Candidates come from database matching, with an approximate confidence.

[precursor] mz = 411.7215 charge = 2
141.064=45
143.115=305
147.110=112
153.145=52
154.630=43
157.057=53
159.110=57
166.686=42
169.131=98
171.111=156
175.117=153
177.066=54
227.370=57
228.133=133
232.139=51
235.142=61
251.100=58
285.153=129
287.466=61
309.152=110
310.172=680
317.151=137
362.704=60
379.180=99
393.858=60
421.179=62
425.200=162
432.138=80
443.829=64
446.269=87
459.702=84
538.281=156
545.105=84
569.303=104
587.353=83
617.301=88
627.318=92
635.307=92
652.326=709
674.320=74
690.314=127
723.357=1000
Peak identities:
mz,ion
147.110,y(1)+
310.172,y(2)+
425.200,y(3)+
538.281,y(4)+
652.326,y(5)+
723.357,y(6)+
171.111,b(2)+
285.153,b(3)+
635.307,y(5)-NH3+
143.115,a(2)+
228.133,int(NL)
Candidate peptides:
* VANLDYK | 0.99
Modified residues: none; Calculated monoisotopic mass: 821.4283 Da; Precursor mass error: +0.2 ppm; Share of listed intensity explained: 60%; Source protein: Heterogeneous nuclear ribonucleoprotein M (HNRNPM, P52272); Protein positions: 208-214; Organism: Homo sapiens; Observed mass: 821.428 Da; Cleavage: one end was not made by the enzyme

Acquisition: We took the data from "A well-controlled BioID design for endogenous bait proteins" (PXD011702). Species: Homo sapiens. The study develops a BioID proximity-labelling design for endogenous p53 in which a T2A-BirA* module is knocked into the TP53 locus and a base editor converts T2A cleavage into a p53-BirA* fusion, giving isogenic control and bait populations. Endogenous-design samples are compared with forced overexpression of p53-BirA* and parental controls by label-free quantification after doxorubicin treatment, in biological triplicate. The sample: strain: HCT116; material: cells; treatment: doxorubicin and biotin; dose: doxorubicin 1 µM; biotin 50 µM; time: 24 h; medium: McCoy's 5A with dialyzed FBS; extract: streptavidin enrichment of biotinylated proteins. Enzymatic digestion was performed using trypsin. The instrument in this experiment was Q Exactive. Where isotope peaks gave a fragment's charge, it was converted to its singly charged m/z.